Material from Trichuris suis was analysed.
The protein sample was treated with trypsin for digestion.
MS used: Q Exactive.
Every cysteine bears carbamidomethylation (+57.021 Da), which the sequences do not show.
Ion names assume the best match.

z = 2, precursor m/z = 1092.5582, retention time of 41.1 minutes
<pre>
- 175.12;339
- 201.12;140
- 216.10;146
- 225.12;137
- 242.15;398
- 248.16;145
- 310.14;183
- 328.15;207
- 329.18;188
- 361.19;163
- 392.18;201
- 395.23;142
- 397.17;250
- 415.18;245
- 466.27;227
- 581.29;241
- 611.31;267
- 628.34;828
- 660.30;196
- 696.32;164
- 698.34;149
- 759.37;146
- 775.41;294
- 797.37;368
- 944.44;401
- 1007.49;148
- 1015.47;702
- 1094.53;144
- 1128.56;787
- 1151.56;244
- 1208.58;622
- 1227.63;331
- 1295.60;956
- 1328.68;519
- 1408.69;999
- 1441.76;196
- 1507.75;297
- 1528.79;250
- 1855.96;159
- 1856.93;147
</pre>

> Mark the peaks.
int(SL) at 201.12, int(QS) at 216.10, b2-NH3 at 225.12, b2 at 242.15, y2 at 248.16, int(PTE-H2O) at 310.14, int(PTE) at 328.15, b3 at 329.18, int(SPTE) at 415.18, y4 at 466.27, y5 at 581.29, y6 at 696.32, y7 at 797.37, y8 at 944.44, y9 at 1015.47, y10 at 1128.56, y11 at 1227.63, y12 at 1328.68, y13 at 1441.76, y14 at 1528.79

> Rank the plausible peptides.
LQSPTESLTVIAFTDDAFTK
How sure: near certain, 99%
Probably co-isolated: DLYANTVLSGGSTMFPGIADR (2+), giving y1 at 175.12, y3 at 361.19, b3 at 392.18, y6 at 628.34, y7 at 775.41, y10 at 1094.53, y11 at 1151.56, y12 at 1208.58, y13 at 1295.60, y14 at 1408.69, y15 at 1507.75